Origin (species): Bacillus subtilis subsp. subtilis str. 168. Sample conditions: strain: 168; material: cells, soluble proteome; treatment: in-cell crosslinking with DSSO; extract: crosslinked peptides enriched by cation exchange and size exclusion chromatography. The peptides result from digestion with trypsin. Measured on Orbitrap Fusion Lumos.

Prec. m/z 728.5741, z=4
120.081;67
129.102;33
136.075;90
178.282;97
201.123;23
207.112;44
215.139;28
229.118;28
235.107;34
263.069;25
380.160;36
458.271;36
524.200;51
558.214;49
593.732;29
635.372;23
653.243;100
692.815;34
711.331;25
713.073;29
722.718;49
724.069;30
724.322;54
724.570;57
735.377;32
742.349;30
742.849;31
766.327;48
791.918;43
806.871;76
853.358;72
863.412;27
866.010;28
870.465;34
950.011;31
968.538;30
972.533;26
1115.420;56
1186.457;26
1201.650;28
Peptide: FSYIEETAKEEGVELADM[+15.9949]SLEDM[+15.9949]DK, very likely
Modified residues: oxidation on M18 and oxidation on M23
Chemical formula: C123H191N27O50S2
Monoisotopic mass: 2910.2675 Da
Bonds covered: 10 of 24
Species: Bacillus subtilis
Interpreted peaks:
120.081;67 (imm. F)
129.102;33 (y1-H2O)
136.075;90 (imm. Y)
178.282;97 (none)
201.123;23 (internal-SL)
207.112;44 (a2)
215.139;28 (none)
229.118;28 (internal-VE)
235.107;34 (b2)
263.069;25 (internal-DM[+15.9949])
380.160;36 (b3-H2O)
458.271;36 (none)
524.200;51 (y4)
558.214;49 (y9++)
593.732;29 (y10++)
635.372;23 (none)
653.243;100 (y5)
692.815;34 (b12++)
711.331;25 (none)
713.073;29 (none)
722.718;49 (none)
724.069;30 (precursor-H2O++++)
724.322;54 (precursor-NH3++++)
724.570;57 (precursor-NH3++++ isotope)
735.377;32 (none)
742.349;30 (b13++)
742.849;31 (b13++ isotope)
766.327;48 (y6)
791.918;43 (none)
806.871;76 (b14++)
853.358;72 (y7)
863.412;27 (b15++)
866.010;28 (none)
870.465;34 (none)
950.011;31 (none)
968.538;30 (none)
972.533;26 (none)
1115.420;56 (y9)
1186.457;26 (y10)
1201.650;28 (none)